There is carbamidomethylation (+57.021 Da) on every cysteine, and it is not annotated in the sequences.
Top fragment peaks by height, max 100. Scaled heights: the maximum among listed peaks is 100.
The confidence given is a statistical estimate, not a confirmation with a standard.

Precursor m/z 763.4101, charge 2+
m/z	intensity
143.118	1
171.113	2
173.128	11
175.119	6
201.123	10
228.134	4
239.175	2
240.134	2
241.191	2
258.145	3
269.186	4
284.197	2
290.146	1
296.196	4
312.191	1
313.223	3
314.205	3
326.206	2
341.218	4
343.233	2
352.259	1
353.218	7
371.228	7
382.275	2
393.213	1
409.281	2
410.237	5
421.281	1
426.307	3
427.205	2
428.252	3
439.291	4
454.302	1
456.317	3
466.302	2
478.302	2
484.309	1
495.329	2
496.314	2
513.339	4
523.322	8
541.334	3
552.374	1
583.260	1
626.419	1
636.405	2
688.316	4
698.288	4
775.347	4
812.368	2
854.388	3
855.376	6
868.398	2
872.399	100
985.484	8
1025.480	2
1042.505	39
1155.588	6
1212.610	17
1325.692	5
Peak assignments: y1 +R at 175.12, y2 +D at 290.15, y3 +H at 427.21, y6 +GGF at 688.32, y7 +S at 775.35, y8 +P at 872.40, y9 +L at 985.48, y10 +G at 1042.51, y11 +L at 1155.59, y12 +G at 1212.61, y13 +L at 1325.69, b2 +SL at 201.12, b3 +L at 314.21, b4 +G at 371.23, b5 +L at 484.31, b6 +G at 541.33, y8-H2O at 854.39, y8-NH3 at 855.38, y10-NH3 at 1025.48, b3-H2O at 296.20, b4-H2O at 353.22, b5-H2O at 466.30, b6-H2O at 523.32, b7-H2O at 636.41, a2 at 173.13, a4 at 343.23, a5 at 456.32, a6 at 513.34, int LG-CO at 143.12, int LG at 171.11, int GLG at 228.13, int LLG at 284.20, int LGLG at 341.22, int PSGGFH at 583.26
Best candidate: SLLGLGLPSGGFHDR
Certainty: confident
Alternatives: none close
Modifications: none
Monoisotopic mass: 1524.8049 Da
Share of listed intensity explained: 83%
Bond coverage: 11 of 14
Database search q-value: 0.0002
Observed mass: 1524.806 Da

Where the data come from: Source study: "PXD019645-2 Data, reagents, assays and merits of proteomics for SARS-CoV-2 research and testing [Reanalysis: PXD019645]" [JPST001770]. The digesting enzyme was trypsin. What were the spectra measured on? Orbitrap Fusion Lumos.